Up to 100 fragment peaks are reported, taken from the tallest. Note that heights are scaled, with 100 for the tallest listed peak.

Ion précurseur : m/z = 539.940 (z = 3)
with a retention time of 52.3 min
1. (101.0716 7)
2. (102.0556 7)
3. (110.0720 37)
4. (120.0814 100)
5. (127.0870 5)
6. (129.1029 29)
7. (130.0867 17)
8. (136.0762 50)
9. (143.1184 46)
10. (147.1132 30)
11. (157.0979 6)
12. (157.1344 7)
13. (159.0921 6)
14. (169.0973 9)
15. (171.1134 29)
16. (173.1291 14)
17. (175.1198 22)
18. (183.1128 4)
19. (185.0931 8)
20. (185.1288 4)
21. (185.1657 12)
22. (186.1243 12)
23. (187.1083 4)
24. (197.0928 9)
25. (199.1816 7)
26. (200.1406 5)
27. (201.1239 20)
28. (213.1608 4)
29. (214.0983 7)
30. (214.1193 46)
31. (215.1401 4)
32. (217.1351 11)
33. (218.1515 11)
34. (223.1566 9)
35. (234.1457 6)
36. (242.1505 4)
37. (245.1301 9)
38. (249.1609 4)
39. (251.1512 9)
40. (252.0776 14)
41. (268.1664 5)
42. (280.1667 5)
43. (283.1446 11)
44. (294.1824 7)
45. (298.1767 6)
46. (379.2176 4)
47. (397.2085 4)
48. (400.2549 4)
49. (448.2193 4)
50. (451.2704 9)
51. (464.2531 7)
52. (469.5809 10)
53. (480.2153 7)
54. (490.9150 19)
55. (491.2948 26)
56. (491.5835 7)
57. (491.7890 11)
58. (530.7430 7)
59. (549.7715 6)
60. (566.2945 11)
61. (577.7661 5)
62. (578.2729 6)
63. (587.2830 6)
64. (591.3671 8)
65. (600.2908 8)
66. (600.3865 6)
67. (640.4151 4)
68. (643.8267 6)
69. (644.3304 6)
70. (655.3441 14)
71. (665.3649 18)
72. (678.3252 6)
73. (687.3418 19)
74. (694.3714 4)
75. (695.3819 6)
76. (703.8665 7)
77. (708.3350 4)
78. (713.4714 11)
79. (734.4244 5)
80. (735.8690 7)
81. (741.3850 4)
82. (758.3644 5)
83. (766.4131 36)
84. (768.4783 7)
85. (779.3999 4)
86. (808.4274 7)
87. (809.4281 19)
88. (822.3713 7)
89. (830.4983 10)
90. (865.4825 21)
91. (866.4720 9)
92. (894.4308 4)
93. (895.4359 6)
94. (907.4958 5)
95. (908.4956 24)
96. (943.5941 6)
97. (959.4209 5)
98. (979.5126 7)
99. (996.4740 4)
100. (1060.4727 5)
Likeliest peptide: FPSLLTHNEN[+0.9840]M[+15.9949]VAK
Confidence: 65%
Alternatives: FPSLLTHN[+0.9840]ENM[+15.9949]VAK [30%]
Protein match: Large ribosomal subunit protein uL1 (RPL10A, P62906)
Protein positions: 134-147
Precursor neutral mass: 1616.798 Da
Peak labels, assuming the first:
102.06: E immonium
110.07: H immonium
120.08: F immonium
129.10: y1-H2O
130.09: y1-NH3
147.11: y1
200.14: y2-H2O
201.12: y2-NH3
217.14: a2
218.15: y2
245.13: b2
280.17: internal-PSL-H2O
298.18: internal-PSL
400.25: y4-CH4SO
448.22: y8-CH4SO^2
464.25: y4
480.22: y8^2
490.92: y13^3
530.74: y9^2
578.27: y10-H2O^2
587.28: y10^2
643.83: y11^2
644.33: y6-CH4SO
655.34: y12-CH4SO^2
678.33: y12-H2O^2
687.34: y12^2
703.87: y13-CH4SO^2
708.34: y6
735.87: y13^2
822.37: y7
959.42: y8
996.47: y9-CH4SO
1060.47: y9

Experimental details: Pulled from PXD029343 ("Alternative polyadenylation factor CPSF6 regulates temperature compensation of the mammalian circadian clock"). Origin (species): Homo sapiens. Proteolytic enzyme: trypsin. The instrument was Q Exactive HF, and the fragmentation method was HCD.